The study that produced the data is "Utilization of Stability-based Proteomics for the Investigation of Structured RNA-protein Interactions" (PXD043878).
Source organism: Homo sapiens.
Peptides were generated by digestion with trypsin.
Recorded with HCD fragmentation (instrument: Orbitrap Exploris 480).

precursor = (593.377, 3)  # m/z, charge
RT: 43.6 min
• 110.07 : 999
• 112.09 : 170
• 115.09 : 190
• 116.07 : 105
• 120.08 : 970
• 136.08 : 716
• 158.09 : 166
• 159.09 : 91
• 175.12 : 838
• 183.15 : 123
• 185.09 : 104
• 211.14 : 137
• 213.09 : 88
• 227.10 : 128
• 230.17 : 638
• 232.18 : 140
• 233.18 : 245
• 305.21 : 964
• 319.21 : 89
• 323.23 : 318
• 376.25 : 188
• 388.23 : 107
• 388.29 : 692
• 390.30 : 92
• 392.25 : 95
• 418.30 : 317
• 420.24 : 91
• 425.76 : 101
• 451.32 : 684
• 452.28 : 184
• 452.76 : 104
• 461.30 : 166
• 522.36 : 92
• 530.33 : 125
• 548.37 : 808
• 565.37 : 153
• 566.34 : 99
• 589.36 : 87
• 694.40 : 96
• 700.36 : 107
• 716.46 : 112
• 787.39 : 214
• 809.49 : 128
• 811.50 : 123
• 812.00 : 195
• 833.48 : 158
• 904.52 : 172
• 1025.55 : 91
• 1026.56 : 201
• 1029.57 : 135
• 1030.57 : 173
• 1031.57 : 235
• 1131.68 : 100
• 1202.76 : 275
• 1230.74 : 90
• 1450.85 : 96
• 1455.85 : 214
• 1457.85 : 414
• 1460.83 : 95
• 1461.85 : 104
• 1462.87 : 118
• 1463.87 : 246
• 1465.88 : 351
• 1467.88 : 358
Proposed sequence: [TMTpro]-FIERAPLVPK[TMTpro] - almost certain
Elemental formula: C72[13C]14H142N16[15N]4O19; Calculated mass: 1777.1111 Da; Intensity explained: 32%; Cleavages seen: 7 of 9; Protein: Large ribosomal subunit protein uL16m (MRPL16, Q9NX20); Position in protein: 52-61; Protein's organism: Homo sapiens; Measured neutral mass: 1777.109 Da; Residues the ladder does not order: A5-L7
Peaks accounted for: 112.09 (imm. R-NH3), 120.08 (imm. F), 305.21 (tag ion), 425.76 (b4(2+)), 451.32 (y1), 452.28 (b1), 452.76 (b5-NH3(2+)), 548.37 (y2), 565.37 (b2), 566.34 (b7(2+)), 694.40 (b3), 833.48 (b4-NH3), 904.52 (b5-NH3), 1131.68 (b7), 1202.76 (a8), 1230.74 (b8)